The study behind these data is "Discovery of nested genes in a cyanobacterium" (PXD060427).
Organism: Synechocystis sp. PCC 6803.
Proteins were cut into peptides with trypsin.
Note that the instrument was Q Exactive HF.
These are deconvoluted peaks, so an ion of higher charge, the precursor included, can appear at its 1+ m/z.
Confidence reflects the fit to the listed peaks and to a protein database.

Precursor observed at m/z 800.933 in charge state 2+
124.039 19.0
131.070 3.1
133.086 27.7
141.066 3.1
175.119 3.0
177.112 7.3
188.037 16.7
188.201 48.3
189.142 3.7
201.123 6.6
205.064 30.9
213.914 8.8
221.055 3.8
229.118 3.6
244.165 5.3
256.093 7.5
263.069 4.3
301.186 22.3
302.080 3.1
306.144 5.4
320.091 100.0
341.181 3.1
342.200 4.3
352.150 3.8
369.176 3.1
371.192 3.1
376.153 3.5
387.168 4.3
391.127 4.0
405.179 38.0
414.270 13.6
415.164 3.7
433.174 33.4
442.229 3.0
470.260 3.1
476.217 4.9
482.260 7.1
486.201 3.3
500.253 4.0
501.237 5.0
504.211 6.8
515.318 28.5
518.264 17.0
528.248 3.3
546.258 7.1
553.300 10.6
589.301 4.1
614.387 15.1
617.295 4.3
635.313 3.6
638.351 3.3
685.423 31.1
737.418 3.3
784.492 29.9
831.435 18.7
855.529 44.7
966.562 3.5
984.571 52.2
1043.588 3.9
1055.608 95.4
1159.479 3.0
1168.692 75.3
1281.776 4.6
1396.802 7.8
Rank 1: GM[Oxidation]DILAEAVAVTLGPK, probability 0.99
PTMs: oxidation on M2; Elemental formula: C70H121N17O23S; Theoretical neutral mass: 1599.8542 Da; Matched intensity: 76%; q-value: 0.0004; From protein: Chaperonin GroEL 1 (groEL1, Q05972); Residues: 18-33; Protein's organism: Synechocystis sp.; Observed mass: 1599.851 Da
Matched peaks: {"244.165": "y2", "301.186": "y3", "414.270": "y4", "515.318": "y5", "614.387": "y6", "685.423": "y7", "784.492": "y8", "855.529": "y9", "984.571": "y10", "1055.608": "y11", "1168.692": "y12", "1281.776": "y13", "1396.802": "y14", "205.064": "b2", "320.091": "b3", "433.174": "b4", "546.258": "b5", "617.295": "b6", "966.562": "y10-H2O", "141.066": "b2-CH4SO", "256.093": "b3-CH4SO", "302.080": "b3-H2O", "369.176": "b4-CH4SO", "415.164": "b4-H2O", "482.260": "b5-CH4SO", "528.248": "b5-H2O", "553.300": "b6-CH4SO", "405.179": "a4", "518.264": "a5", "589.301": "a6", "201.123": "internal VT", "229.118": "internal DI", "263.069": "internal M[Oxidation]D", "342.200": "internal DIL", "371.192": "internal AEAV", "376.153": "internal M[Oxidation]DI"}